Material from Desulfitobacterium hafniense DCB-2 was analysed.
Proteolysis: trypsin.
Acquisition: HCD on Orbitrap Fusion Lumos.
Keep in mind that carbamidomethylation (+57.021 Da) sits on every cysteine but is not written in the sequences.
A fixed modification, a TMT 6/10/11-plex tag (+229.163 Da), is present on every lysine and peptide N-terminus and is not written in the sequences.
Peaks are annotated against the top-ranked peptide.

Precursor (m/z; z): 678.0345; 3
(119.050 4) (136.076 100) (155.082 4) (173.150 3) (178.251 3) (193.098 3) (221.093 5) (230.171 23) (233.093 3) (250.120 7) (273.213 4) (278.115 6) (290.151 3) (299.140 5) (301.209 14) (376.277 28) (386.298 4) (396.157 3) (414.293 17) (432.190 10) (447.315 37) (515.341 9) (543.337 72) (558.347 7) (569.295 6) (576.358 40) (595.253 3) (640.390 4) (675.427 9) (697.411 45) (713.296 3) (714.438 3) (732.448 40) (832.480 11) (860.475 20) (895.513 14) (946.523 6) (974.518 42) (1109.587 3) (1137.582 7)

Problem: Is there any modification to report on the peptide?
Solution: No, none.

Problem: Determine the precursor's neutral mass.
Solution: 2031.082 Da = 3 × (m/z − 1.00728).

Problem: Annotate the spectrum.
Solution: 376.277 [y1 +K] | 447.315 [y2 +A] | 576.358 [y3 +E] | 675.427 [y4 +V] | 732.448 [y5 +G] | 895.513 [y6 +Y] | 301.209 [b1 +A] | 414.293 [b2 +L] | 543.337 [b3 +E] | 640.390 [b4 +P] | 697.411 [b5 +G] | 860.475 [b6 +Y] | 974.518 [b7 +N] | 1137.582 [b8 +Y] | 558.347 [y3-H2O] | 714.438 [y5-H2O] | 273.213 [a1] | 386.298 [a2] | 515.341 [a3] | 832.480 [a6] | 946.523 [a7] | 1109.587 [a8] | 155.082 [PG internal] | 193.098 [GY-CO internal] | 221.093 [GY internal] | 250.120 [YN-CO internal] | 278.115 [YN internal] | 432.190 [PGYN internal] | 595.253 [PGYNY internal] | 136.076 [immonium Y] | 230.171 [tag ion]

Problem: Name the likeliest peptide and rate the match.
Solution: ALEPGYNYYGVEAK (secure, 99%)

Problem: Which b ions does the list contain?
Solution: b1, b2, b3, b4, b5, b6, b7 and b8.

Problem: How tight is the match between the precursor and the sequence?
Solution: +4.8 ppm, based on a calculated m/z of 678.0312.

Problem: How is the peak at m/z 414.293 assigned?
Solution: At m/z 414.293: b2, corresponding to the first 2 residues (AL), charge 1+.